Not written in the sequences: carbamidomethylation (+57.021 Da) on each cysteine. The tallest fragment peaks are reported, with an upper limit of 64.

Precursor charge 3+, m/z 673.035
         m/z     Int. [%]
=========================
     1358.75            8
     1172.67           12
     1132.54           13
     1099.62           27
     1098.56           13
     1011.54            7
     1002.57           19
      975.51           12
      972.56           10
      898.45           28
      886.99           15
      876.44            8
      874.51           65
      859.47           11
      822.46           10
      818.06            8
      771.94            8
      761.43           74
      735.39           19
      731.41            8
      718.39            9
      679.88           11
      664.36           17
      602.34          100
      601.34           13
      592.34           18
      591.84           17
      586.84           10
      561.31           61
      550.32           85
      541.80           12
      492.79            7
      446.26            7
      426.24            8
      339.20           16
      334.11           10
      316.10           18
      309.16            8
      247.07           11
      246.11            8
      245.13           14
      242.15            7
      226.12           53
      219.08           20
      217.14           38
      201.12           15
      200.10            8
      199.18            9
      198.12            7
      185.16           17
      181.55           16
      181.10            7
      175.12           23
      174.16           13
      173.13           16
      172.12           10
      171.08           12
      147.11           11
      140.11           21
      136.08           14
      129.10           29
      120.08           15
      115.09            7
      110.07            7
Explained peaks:
a2 217.14
y1 175.12
y14^2+ 886.99
b2 245.13
y10 1172.67
y7 859.47
y11^2+ 679.88
y13^2+ 822.46
y8 972.56
y10^2+ 586.84
y11 1358.75
y12^2+ 771.94
y6 731.41
Putative IDs:
1. MLETK[+56.0262]WSLLQQQKTAR, 0.40
Measured neutral mass: 2016.083 Da

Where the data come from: The study's record names Escherichia coli and Homo sapiens. Experimental condition: strain: A549; material: cells; treatment: no fixation; dose: 1 mM labeling reagent; time: 30 min labeling; medium: Ham's F-12K with 10% FBS. The digesting enzyme was trypsin. Instrument: Orbitrap Eclipse; fragmentation: HCD.